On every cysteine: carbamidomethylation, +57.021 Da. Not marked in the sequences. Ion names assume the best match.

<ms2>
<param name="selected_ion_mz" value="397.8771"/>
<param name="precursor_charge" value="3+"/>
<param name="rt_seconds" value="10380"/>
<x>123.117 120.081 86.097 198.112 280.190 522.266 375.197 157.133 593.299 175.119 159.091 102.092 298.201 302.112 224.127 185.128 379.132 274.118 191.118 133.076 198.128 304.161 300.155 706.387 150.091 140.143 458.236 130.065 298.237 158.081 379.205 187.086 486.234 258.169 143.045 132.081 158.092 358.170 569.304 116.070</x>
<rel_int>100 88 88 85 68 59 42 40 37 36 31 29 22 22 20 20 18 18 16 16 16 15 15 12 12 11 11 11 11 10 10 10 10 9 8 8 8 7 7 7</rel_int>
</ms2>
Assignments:
y1+ 175.119
y2+ 304.161
y3+ 375.197
y4+ 522.266
y5+ 593.299
y6+ 706.387
b2+ 185.128
b3+ 300.155
b4+ 486.234
y1-NH3+ 158.092
y3-NH3+ 358.170
a2+ 157.133
a4+ 458.236
int(DW-CO) 274.118
int(DW) 302.112
imm. L/I 86.097
imm. F 120.081
imm. W 159.091
Hits:
1. AIDWLAFAER	confident, 99%
Mods: none | Molecular formula: C56H82N14O15 | Calculated monoisotopic mass: 1190.6084 Da | Mass error: +0.9 ppm | Bond coverage: 8 of 9 | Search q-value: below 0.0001 | Protein match: ATP synthase subunit d, mitochondrial (atp5pd, Q6PC77)

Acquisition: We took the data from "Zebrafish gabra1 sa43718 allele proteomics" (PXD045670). The specimen is from Danio rerio. Conditions of this sample: material: whole brain homogenate. Digest: trypsin. The data come from Q Exactive.